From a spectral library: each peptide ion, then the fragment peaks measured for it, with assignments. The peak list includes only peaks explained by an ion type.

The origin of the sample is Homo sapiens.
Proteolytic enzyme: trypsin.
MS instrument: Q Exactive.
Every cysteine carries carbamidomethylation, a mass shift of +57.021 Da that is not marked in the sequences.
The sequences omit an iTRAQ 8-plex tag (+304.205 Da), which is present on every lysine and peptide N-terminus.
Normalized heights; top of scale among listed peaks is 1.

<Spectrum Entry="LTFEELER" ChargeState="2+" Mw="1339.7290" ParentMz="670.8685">
<peak_mz>102.055 158.092 175.119 305.209 390.300 417.245 418.294 501.332 519.343 546.284 822.396 923.442</peak_mz>
<abundance>0.156 0.137 0.786 0.522 0.203 0.179 1.000 0.139 0.130 0.188 0.142 0.347</abundance>
<ann>"imm(E)" "y1-NH3" "y1" "whole tag" "a1" "y3" "b1" "b2-H2O" "b2" "y4" "y6" "y7"</ann>
</Spectrum>
Confidence in the match: 98%

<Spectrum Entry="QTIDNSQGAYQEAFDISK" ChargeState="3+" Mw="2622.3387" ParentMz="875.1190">
<peak_mz>101.071 136.076 240.097 258.109 263.103 292.129 305.209 311.135 329.146 334.139 405.274 421.172 433.268 451.315 516.305 534.316 538.347 629.394 647.402 651.431 762.427 766.461 913.526 945.492 963.502 984.567 1091.563 1113.611 1148.581 1191.624 1219.617</peak_mz>
<abundance>0.116 1.000 0.077 0.164 0.082 0.311 0.193 0.074 0.106 0.099 0.064 0.102 0.527 0.508 0.101 0.216 0.701 0.069 0.245 0.325 0.274 0.273 0.236 0.062 0.094 0.134 0.097 0.070 0.102 0.068 0.259</abundance>
<ann>"imm(Q)" "imm(Y)" "internal QE-H2O" "internal QE" "internal FD" "internal YQ" "whole tag" "internal QEA-H2O" "internal QEA" "internal AFD" "a1" "internal YQE" "b1" "y1" "b2-H2O" "b2" "y2" "b3-H2O" "b3" "y3" "b4" "y4" "y5" "b6-H2O" "b6" "y6" "b7" "y7" "b8" "a9" "b9"</ann>
</Spectrum>
Confidence in the match: 99%